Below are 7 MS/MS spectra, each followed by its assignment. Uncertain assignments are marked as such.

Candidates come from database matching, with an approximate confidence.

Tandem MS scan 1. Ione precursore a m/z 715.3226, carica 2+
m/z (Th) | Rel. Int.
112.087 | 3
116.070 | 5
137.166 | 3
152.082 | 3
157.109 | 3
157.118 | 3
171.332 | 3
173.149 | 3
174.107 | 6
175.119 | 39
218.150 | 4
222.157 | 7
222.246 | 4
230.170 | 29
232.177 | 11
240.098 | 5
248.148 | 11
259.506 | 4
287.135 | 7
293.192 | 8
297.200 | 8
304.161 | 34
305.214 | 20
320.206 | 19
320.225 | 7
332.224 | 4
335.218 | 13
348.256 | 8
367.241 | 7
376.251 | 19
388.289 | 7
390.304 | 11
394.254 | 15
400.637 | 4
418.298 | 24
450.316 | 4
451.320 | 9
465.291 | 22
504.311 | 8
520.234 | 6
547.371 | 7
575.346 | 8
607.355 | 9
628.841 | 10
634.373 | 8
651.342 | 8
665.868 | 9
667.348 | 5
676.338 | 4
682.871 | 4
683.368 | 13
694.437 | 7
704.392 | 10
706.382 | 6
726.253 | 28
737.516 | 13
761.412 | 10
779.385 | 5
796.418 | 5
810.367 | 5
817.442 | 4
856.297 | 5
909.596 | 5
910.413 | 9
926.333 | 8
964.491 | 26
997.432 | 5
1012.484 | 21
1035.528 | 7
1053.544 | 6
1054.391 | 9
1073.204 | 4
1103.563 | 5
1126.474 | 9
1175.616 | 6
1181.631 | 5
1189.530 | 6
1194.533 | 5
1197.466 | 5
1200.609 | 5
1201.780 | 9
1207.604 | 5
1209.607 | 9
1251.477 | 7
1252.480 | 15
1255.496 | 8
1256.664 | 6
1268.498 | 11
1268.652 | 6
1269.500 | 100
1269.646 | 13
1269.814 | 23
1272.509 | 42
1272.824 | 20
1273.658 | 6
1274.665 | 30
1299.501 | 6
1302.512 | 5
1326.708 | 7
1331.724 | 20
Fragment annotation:
y1 +R 175.12
y2 +E 304.16
y4 +SE 520.23
y6 +GC[+45.9877] 726.25
y8 +AE 926.33
y9 +Q 1054.39
b1 +[+304.2071]-A 376.25
b2 +Q 504.31
b3 +A 575.35
b4 +E 704.39
b5 +G 761.41
b6 +C[+45.9877] 910.41
b7 +S 997.43
b8 +E 1126.47
y1-H2O 157.11
y2-NH3 287.14
a1 348.26
Imm-R-NH3 112.09
intact tag 305.21
Match: [+304.2071]-AQAEGC[+45.9877]SEER 90%
Species: Mus musculus
Precursor neutral mass: 1428.631 Da

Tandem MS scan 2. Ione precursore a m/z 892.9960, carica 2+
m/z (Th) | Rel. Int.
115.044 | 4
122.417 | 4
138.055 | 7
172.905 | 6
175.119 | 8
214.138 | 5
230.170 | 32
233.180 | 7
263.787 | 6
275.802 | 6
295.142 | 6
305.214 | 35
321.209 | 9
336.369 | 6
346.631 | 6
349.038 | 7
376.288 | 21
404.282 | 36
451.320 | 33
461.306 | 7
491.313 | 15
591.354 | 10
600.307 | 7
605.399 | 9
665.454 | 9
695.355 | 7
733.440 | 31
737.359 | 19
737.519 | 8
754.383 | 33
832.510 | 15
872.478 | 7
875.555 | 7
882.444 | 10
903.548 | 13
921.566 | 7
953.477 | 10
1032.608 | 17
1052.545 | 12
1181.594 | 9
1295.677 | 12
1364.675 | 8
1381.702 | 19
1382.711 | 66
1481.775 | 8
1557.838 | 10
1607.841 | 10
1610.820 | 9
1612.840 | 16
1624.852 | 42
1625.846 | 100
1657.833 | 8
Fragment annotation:
y1 +R 175.12
y6 600.31
y8 +PG 754.38
y9 +Q 882.44
y10 +A 953.48
y11 +V 1052.55
y12 +E 1181.59
y14 +SL 1381.70
b1 +(tmtpro)-V 404.28
b2 +S 491.31
b4 +LE 733.44
b5 +V 832.51
b6 +A 903.55
y8-NH3 737.36
y14-NH3 1364.68
a1 376.29
a6 875.56
intact tag 305.21
Match: (tmtpro)-VSLEVAQPGPSSGPR 99%
Mods: a TMTpro tag on the N-terminus
Intensity explained: 38%
Cleavages seen: 9 of 14
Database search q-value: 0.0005
Species: Mus musculus
Precursor neutral mass: 1783.977 Da

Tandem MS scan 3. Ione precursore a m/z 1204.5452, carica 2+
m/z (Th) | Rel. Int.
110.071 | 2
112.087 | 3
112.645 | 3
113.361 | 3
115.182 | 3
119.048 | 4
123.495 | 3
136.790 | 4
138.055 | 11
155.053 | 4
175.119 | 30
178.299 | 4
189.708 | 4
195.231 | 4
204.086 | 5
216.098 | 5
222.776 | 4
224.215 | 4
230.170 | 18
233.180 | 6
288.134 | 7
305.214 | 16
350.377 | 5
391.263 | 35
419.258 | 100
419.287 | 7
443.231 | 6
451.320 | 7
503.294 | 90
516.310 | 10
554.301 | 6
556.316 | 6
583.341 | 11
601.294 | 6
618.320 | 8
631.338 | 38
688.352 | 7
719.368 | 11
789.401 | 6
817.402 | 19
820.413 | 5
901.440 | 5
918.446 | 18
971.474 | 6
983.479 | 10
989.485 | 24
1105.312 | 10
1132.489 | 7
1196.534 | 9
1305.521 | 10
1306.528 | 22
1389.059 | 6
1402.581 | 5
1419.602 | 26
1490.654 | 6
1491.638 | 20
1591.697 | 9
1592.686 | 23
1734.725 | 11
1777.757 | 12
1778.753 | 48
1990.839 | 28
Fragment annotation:
y1 +R 175.12
y4 +SQL 503.29
y5 +D 618.32
y6 +T 719.37
y7 +T 820.41
y8 +Y 983.48
y11 +PW[+3.9949]C[+45.9877] 1419.60
y12 +A 1490.65
y13 +T 1591.70
y15 +GE 1777.76
b1 +[+304.2071]-N 419.26
b2 +P 516.31
b3 +D 631.34
b4 +G 688.35
b5 +E 817.40
b6 +T 918.45
b7 +A 989.49
y5-NH3 601.29
y10-NH3 1305.52
y11-NH3 1402.58
b7-H2O 971.47
a1 391.26
a5 789.40
int SQ 216.10
int PW[+3.9949] 288.13
Imm-R-NH3 112.09
intact tag 305.21
Match: [+304.2071]-NPDGETAPW[+3.9949]C[+45.9877]YTTDSQLR 40%
Precursor neutral mass: 2407.076 Da

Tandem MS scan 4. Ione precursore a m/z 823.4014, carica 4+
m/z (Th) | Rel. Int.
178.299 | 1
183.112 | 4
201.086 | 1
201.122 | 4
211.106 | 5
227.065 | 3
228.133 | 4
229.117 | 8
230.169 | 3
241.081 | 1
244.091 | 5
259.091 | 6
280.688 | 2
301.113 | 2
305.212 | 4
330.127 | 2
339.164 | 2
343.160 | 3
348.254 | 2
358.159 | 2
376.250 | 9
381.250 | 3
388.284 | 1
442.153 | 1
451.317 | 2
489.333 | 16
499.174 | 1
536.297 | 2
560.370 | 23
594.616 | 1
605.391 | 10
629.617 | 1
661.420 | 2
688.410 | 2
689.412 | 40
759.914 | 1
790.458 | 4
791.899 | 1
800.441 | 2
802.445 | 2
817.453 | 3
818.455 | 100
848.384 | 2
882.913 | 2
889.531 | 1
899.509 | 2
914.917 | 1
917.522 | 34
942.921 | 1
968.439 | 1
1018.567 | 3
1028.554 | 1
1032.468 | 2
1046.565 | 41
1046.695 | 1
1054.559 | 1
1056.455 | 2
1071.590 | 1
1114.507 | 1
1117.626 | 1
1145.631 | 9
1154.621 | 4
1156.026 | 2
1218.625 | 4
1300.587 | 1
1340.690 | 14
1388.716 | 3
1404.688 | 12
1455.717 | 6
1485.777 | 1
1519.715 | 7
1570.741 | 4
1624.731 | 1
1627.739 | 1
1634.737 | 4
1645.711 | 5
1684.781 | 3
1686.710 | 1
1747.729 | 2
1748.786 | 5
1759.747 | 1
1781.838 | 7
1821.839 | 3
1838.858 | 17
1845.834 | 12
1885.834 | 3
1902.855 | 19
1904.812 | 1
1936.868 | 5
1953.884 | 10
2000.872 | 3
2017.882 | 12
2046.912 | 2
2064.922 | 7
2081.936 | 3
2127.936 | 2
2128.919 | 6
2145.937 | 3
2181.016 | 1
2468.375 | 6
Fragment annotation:
y1 +K(tmtpro) 451.32
y3 +PG 605.39
y4(2+) +R 381.25
y6 +FM(diox) 1071.59
y6(2+) 536.30
y7 +M(ox) 1218.63
y9 +GE 1404.69
y10 +D 1519.72
y11 +D 1634.74
y12 +N 1748.79
y13 +P 1845.83
y14 +G 1902.86
y15 +D 2017.88
y16 +Q 2145.94
b1 +(tmtpro)-A 376.25
b2 +L 489.33
b3 +A 560.37
b4 +E 689.41
b5 +E 818.46
b6 +V 917.52
b7 +E 1046.57
b8 +V 1145.63
b10 +QD 1388.72
y6-NH3 1054.56
y7-CH4SO 1154.62
y9-CH4SO 1340.69
y10-CH4SO 1455.72
y11-CH4SO 1570.74
y12-CH4SO 1684.78
y13-CH4SO 1781.84
y14-CH4SO 1838.86
y14-NH3 1885.83
y14-H2O(2+) 942.92
y15-CH4SO 1953.88
y15-NH3 2000.87
y16-CH4SO 2081.94
y16-H2O 2127.94
y16-NH3 2128.92
y17-CH4SO 2181.02
b5-H2O 800.44
b6-H2O 899.51
b7-H2O 1028.55
a1 348.25
a4 661.42
a5 790.46
a6 889.53
a7 1018.57
int AE 201.09
int EV-CO 201.12
int EV-H2O 211.11
int VQ 228.13
int EV 229.12
int EE-H2O 241.08
int QD 244.09
int EE 259.09
int QDG 301.11
int AEE 330.13
int VQD 343.16
int EEV 358.16
int PNDD 442.15
int PNDDG 499.17
intact tag 305.21
Match: (tmtpro)-ALAEEVEVQDGPNDDGEM(ox)FM(diox)RPGK(tmtpro) 90%
Mods: a TMTpro tag on the N-terminus, oxidation on M18, dioxidation on M20 and a TMTpro tag on K24
Intensity explained: 86%
Cleavages seen: 20 of 23
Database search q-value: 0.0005
Species: Mus musculus
Precursor neutral mass: 3289.576 Da

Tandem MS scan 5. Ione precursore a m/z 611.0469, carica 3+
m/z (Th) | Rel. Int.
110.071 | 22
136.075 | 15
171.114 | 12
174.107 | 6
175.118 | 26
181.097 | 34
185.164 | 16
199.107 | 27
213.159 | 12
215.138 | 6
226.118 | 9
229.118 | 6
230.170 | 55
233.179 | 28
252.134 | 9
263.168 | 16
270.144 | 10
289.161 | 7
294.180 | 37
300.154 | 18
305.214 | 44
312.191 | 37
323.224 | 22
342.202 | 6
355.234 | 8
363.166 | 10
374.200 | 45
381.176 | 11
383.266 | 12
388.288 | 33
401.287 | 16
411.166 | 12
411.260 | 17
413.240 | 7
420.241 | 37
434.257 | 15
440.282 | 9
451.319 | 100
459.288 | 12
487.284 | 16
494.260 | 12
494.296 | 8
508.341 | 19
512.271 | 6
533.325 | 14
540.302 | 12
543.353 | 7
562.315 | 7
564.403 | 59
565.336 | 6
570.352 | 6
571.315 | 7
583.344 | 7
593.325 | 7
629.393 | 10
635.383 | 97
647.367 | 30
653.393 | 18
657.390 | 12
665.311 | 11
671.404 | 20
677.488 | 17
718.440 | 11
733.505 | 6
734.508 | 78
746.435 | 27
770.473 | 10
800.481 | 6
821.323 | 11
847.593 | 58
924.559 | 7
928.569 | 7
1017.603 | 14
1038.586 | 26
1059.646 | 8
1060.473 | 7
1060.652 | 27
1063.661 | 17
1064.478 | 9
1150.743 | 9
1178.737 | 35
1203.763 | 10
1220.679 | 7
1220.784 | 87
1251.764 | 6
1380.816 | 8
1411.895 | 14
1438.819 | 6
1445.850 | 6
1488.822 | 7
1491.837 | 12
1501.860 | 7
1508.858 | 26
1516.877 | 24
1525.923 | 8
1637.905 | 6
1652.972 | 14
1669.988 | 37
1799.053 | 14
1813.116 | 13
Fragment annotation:
y1 +K(tmtpro) 451.32
y2 +W(ox) 653.39
y3(2+) +K(tmtpro) 543.35
y6 +INV 1411.90
b1 +(tmtpro)-D 420.24
b2 +I 533.33
b3 +N 647.37
b4 +V 746.44
b5 +K(tmtpro) 1178.74
b6 +W(ox) 1380.82
y2-H2O 635.38
a4 718.44
a5 1150.74
intact tag 305.21
Match: (tmtpro)-DINVK(tmtpro)W(ox)K(tmtpro) 90%
Mods: a TMTpro tag on the N-terminus, a TMTpro tag on K5, oxidation on W6 and a TMTpro tag on K7
Intensity explained: 24%
Cleavages seen: 6 of 6
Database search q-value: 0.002
Precursor neutral mass: 1830.119 Da

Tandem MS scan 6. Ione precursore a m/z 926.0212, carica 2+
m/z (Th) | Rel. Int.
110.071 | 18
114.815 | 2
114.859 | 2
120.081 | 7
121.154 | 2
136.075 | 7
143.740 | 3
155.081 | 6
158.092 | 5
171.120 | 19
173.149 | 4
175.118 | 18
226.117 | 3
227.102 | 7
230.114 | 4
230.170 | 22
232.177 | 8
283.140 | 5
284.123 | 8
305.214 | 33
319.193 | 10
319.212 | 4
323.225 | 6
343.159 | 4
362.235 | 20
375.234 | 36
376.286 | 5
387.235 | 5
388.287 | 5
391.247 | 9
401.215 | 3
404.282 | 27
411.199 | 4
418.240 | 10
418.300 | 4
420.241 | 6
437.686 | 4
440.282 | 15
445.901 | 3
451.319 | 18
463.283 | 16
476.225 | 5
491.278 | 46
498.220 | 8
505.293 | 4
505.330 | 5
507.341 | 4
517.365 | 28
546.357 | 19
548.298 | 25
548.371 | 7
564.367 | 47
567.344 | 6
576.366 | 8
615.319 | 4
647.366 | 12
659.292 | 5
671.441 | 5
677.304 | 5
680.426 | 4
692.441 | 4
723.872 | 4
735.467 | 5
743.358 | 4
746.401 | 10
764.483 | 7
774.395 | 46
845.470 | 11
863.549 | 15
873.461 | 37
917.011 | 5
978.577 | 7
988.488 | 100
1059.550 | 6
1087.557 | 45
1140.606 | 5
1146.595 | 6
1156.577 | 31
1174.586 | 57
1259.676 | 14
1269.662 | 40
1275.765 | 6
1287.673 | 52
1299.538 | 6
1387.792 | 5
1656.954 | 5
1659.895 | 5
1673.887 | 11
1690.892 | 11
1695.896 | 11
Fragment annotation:
y1 +K(tmtpro) 451.32
y2 +P(ox) 564.37
y4 +SL 764.48
y5 +V 863.55
y6 +D 978.58
b1 +(tmtpro)-G 362.24
b2 +E 491.28
b3 +G 548.30
b5 +PE 774.40
b6 +V 873.46
b7 +D 988.49
b8 +V 1087.56
b9 +S 1174.59
b10 +L 1287.67
y2-H2O 546.36
b9-H2O 1156.58
b10-H2O 1269.66
a2 463.28
a5 746.40
a6 845.47
a9 1146.60
a10 1259.68
p-H2O(2+) 917.01
int GP 155.08
int PE 227.10
int EGP 284.12
intact tag 305.21
Match: (tmtpro)-GEGPEVDVSLP(ox)K(tmtpro) 90%
Mods: a TMTpro tag on the N-terminus, oxidation on P11 and a TMTpro tag on K12
Intensity explained: 60%
Cleavages seen: 10 of 11
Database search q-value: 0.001
Species: Mus musculus
Precursor neutral mass: 1850.028 Da

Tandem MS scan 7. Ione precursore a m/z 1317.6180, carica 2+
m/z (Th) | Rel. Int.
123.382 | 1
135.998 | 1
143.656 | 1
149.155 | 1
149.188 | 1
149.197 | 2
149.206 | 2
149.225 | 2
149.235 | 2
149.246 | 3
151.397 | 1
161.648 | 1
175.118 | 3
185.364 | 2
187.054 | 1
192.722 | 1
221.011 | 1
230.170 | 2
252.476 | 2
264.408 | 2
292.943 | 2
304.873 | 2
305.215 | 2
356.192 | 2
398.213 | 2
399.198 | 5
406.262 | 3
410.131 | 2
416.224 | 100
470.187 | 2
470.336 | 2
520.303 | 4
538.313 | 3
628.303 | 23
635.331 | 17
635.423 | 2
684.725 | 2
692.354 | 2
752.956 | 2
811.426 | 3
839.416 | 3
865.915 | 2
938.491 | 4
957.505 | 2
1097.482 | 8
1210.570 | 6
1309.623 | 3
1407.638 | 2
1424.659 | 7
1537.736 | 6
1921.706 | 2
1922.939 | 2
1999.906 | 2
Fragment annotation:
y1 +R 175.12
y4 +PGS 416.22
y6 +PD 628.30
y10 1097.48
y11 +I 1210.57
y18 1999.91
b1 +(tmtpro)-T 406.26
b2 +N 520.30
b3 +N(deam) 635.33
b4 +G 692.35
b5 +F 839.42
b6 +V 938.49
b9 +QNE 1309.62
b10 +D 1424.66
b11 +I 1537.74
y4-H2O 398.21
y4-NH3 399.20
b10-NH3 1407.64
a5 811.43
int PEQD 470.19
intact tag 305.22
Match: (tmtpro)-TNN(deam)GFVQNEDIPEQDPDPGSR 99%
Mods: a TMTpro tag on the N-terminus and deamidation on N3
Intensity explained: 79%
Cleavages seen: 12 of 20
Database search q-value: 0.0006
Species: Mus musculus
Precursor neutral mass: 2633.221 Da

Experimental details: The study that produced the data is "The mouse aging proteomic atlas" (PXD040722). Sampled organism(s): Mus musculus. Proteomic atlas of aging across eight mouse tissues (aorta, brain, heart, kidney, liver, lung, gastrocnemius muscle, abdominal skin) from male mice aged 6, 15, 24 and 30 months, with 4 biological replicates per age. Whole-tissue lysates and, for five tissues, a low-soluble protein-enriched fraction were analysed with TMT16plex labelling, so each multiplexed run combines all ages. The protease used was trypsin. Measured on Orbitrap Fusion Lumos.